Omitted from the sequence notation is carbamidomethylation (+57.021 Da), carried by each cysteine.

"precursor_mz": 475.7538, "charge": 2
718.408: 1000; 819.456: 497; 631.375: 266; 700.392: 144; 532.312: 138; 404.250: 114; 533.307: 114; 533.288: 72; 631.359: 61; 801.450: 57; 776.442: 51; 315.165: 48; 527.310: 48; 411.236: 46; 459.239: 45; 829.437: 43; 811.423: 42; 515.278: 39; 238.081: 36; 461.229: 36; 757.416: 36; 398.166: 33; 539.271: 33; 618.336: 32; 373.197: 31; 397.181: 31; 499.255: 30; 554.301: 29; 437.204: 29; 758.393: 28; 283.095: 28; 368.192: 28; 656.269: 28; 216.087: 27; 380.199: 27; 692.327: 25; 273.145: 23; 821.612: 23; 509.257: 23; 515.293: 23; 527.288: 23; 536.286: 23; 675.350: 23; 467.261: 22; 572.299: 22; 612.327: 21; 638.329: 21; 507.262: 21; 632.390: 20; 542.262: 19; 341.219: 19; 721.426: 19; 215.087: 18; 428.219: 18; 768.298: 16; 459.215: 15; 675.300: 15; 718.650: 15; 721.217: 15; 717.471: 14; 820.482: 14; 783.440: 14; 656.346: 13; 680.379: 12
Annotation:
404.250  y_4
532.312  y_5
631.375  y_6
718.408  y_7
819.456  y_8
515.278  y_5-17
700.392  y_7-18
801.450  y_8-18
215.087  b_2-18
315.165  int. SVQ
Best candidate: MTSVQGSIK (very high, 99%)
Elemental formula: C39H71N11O14S
Precursor mass error: +2.9 ppm
Explained intensity: 60%
Precursor neutral mass: 949.493 Da

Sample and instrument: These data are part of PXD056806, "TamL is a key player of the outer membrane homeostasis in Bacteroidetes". Species of origin: Flavobacterium johnsoniae. The sample: medium: CYE medium. Peptides were generated by digestion with trypsin. Mass spectrometer used: timsTOF Pro.